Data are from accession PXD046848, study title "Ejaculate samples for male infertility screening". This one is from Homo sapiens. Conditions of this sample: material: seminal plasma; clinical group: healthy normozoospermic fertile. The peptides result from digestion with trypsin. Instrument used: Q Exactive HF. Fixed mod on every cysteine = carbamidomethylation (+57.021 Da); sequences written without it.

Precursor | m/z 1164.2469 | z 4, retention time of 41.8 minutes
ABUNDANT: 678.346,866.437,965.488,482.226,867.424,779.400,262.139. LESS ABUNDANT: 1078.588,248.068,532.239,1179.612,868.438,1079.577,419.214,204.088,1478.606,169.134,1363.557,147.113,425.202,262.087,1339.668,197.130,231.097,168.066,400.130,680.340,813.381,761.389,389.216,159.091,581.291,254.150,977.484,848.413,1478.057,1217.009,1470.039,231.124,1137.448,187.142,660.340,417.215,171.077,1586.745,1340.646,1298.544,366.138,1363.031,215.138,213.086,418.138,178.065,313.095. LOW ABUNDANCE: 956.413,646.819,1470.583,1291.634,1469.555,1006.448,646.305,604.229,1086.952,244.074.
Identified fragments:
| m/z | ion |
|---|---|
| 147.113 | y1 |
| 159.091 | Imm-W |
| 169.134 | internal PV-CO |
| 187.142 | internal TL-CO |
| 197.130 | internal PV |
| 213.086 | internal ET-H2O |
| 215.138 | internal TL |
| 231.097 | internal ET |
| 244.074 | internal TC-H2O |
| 248.068 | internal SC |
| 254.150 | internal PVG |
| 262.087 | internal TC |
| 262.139 | y2 |
| 417.215 | internal PVGY |
| 419.214 | b4-H2O |
| 425.202 | y3 |
| 482.226 | y4 |
| 532.239 | internal PVGYD |
| 581.291 | y5 |
| 646.305 | b11++ |
| 660.340 | y6-H2O |
| 678.346 | y6 |
| 761.389 | y7-H2O |
| 779.400 | y7 |
| 848.413 | y8-H2O |
| 866.437 | y8 |
| 965.488 | y9 |
| 977.484 | b9 |
| 1006.448 | b17++ |
| 1078.588 | y10 |
| 1179.612 | y11 |
| 1217.009 | b20++ |
| 1291.634 | b11 |
| 1339.668 | y12 |
| 1363.031 | b22++ |
| 1363.557 | y23-H2O++ |
| 1469.555 | b24-NH3++ |
| 1478.057 | b24++ |
| 1586.745 | y14 |
Top candidate: GNKHPINSEWQTDNCETCTCYETEISCCTLVSTPVGYDK [confident]
Modified residues: only the fixed ones
Molecular formula: C192H293N53O72S5
Calculated mass: 4652.9499 Da
Mass error: +1.9 ppm
Explained intensity: 75%
Bonds covered: 19 of 38
Species: Homo sapiens